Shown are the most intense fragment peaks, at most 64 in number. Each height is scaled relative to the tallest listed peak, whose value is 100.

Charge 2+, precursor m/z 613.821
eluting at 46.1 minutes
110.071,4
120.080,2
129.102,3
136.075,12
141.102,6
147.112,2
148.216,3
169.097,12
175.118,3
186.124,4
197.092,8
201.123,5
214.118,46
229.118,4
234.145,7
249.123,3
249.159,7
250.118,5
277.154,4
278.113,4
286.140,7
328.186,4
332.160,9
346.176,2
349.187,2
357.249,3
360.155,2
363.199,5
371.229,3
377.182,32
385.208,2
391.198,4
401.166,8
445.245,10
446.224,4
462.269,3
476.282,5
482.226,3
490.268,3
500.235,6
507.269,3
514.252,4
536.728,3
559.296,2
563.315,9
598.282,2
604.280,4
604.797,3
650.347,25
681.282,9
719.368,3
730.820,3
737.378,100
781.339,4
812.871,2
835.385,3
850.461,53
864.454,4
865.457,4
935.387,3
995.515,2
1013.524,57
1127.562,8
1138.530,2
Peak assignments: 175.118: y1 +R, 363.199: y3 +ST, 476.282: y4 +L, 563.315: y5 +S, 650.347: y6 +S, 737.378: y7 +S, 850.461: y8 +L, 1013.524: y9 +Y, 507.269: y9^2, 1127.562: y10 +N, 214.118: b2 +VN, 377.182: b3 +Y, 490.268: b4 +L, 346.176: y3-17, 719.368: y7-18, 995.515: y9-18, 197.092: b2-17, 360.155: b3-17, 186.124: a2, 349.187: a3, 462.269: a4, 201.123: internal LS, 249.159: internal YL-28, 250.118: internal NY-28, 277.154: internal YL, 278.113: internal NY, 391.198: internal NYL, 136.075: immonium Y
Best hit: VNYLSSSLSTR
Probability correct: 99%
Also possible: none
Modified residues: none
Calculated monoisotopic mass: 1225.6303 Da

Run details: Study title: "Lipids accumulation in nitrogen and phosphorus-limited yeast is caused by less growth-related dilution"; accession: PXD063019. Species in the dataset: Yarrowia lipolytica and Rhodotorula toruloides. Conditions of this sample: strain: IFO0880; material: cells; method: label-free data-dependent acquisition, Orbitrap Fusion Lumos. The digesting enzyme was trypsin. Fragmentation by HCD.